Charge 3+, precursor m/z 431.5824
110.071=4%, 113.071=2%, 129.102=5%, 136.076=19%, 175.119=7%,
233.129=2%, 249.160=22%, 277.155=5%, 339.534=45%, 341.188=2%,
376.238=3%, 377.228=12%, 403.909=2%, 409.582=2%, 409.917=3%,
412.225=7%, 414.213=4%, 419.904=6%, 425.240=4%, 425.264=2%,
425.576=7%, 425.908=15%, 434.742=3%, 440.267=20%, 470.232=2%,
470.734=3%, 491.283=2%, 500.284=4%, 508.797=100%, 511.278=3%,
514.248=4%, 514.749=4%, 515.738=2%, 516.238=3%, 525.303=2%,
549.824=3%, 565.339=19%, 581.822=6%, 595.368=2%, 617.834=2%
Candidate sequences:
#1 YLHQRGILHR: 99%
Mods: none
Molecular formula: C58H93N21O13
Calculated mass: 1291.7262 Da
Precursor error: -0.6 ppm
Share of listed intensity explained: 81%
Precursor neutral mass: 1291.725 Da
Fragment assignments: Imm-H (110.071), Imm-Y (136.076), y1 (175.119), a2 (249.160), b2 (277.155), y8³⁺ (339.534), y6²⁺ (376.238), y9³⁺ (377.228), b3 (414.213), y3 (425.264), p-H2O³⁺ (425.576), p-NH3³⁺ (425.908), b7²⁺ (434.742), y7²⁺ (440.267), b8²⁺ (491.283), y8-NH3²⁺ (500.284), y8²⁺ (508.797), y9²⁺ (565.339), y5 (595.368)

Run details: Sample details: run type: standard. Fragmentation | HCD. No biological sample was used; the peptides were synthesised.